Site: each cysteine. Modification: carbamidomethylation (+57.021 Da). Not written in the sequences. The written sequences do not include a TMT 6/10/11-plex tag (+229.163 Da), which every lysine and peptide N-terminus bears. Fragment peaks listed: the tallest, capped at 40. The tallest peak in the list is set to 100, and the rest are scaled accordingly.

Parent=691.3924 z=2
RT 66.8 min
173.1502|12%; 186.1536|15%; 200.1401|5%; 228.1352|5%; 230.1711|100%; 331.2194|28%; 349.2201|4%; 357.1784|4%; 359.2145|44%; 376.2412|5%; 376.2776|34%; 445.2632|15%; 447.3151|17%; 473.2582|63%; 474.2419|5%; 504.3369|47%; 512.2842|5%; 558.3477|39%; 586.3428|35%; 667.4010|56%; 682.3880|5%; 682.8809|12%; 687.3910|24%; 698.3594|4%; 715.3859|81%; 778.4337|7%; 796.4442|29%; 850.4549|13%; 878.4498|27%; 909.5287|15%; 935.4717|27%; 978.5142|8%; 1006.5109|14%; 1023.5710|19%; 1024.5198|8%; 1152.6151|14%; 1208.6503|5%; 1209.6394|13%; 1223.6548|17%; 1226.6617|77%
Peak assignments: 376.28 [y1] | 447.32 [y2] | 504.34 [y3] | 667.40 [y4] | 796.44 [y5] | 909.53 [y6] | 1023.57 [y7] | 512.28 [y7++] | 359.21 [b1] | 473.26 [b2] | 586.34 [b3] | 715.39 [b4] | 878.45 [b5] | 935.47 [b6] | 1006.51 [b7] | 778.43 [y5-H2O] | 698.36 [b4-NH3] | 331.22 [a1] | 445.26 [a2] | 558.35 [a3] | 687.39 [a4] | 850.45 [a5] | 978.51 [a7] | 682.39 [prec-H2O++] | 682.88 [prec-NH3++] | 200.14 [internal NL-CO] | 228.14 [internal NL] | 357.18 [internal NLE] | 230.17 [whole tag]
Top candidate: ENLEYGAK (0.99)
PTMs: only the fixed ones | Calculated mass: 1380.7655 Da | Precursor error: +3.5 ppm | Matched intensity: 82% | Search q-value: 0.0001 | Protein match: Citryl-CoA lyase (Dhaf_3086, B8G048) | Organism: Desulfitobacterium hafniense | Neutral mass: 1380.770 Da | Stretches of unproven order: none

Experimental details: Origin (species): Desulfitobacterium hafniense DCB-2. Sample conditions: strain: DCB-2; material: cells; extract: OFF-Gel peptide fraction; fraction: 01. Proteins were subjected to digestion with trypsin. MS2 spectra: HCD, acquired on Orbitrap Fusion Lumos.